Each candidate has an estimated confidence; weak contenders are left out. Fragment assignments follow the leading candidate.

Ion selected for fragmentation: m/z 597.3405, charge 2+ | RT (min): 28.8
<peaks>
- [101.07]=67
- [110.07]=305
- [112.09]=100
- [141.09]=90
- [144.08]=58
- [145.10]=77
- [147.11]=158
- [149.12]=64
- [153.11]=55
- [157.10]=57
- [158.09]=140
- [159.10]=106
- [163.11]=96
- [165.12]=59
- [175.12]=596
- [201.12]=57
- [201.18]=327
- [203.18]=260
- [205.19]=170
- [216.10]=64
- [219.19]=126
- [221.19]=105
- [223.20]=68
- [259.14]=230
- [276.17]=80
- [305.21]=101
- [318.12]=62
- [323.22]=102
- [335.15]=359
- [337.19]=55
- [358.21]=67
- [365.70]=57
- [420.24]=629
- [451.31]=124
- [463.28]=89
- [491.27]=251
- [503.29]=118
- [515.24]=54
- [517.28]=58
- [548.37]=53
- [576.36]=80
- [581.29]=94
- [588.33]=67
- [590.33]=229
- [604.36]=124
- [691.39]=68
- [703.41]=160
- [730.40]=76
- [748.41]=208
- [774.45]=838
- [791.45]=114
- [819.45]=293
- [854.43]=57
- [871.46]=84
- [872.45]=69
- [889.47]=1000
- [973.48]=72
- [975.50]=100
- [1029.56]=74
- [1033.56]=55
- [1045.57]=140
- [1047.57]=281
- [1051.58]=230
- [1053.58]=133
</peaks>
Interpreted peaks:
175.12 → y1+
276.17 → y2+
503.29 → y5+
590.33 → y6+
703.41 → y7+
774.45 → y8+
420.24 → b1+
491.27 → b2+
604.36 → b3+
691.39 → b4+
748.41 → b5+
819.45 → b6+
158.09 → y1-NH3+
259.14 → y2-NH3+
358.21 → y3-NH3+
730.40 → b5-H2O+
463.28 → a2+
576.36 → a3+
791.45 → a6+
588.33 → precursor-H2O++
201.12 → internal LS
216.10 → internal SGA
112.09 → imm. R-NH3
Interpretation: [iTRAQ8plex]-DALSGAVTR
Confidence: almost certain, 99%
Mods: an iTRAQ 8-plex tag on the N-terminus; Molecular formula: C43[13C]7H88N15[15N]O17; Monoisotopic mass: 1192.6719 Da; Precursor mass error: -4.5 ppm; Intensity explained: 45%; Backbone bonds with an ion: 8 of 8

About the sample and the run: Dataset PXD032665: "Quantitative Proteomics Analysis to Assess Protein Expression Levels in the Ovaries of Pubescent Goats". Sample source (organism): Capra hircus. Recorded for this sample: strain: Anhui white goat; material: ovary; itraq mix: prepubertal and pubertal ovaries. The digesting enzyme was trypsin. Instrument of acquisition: Q Exactive HF.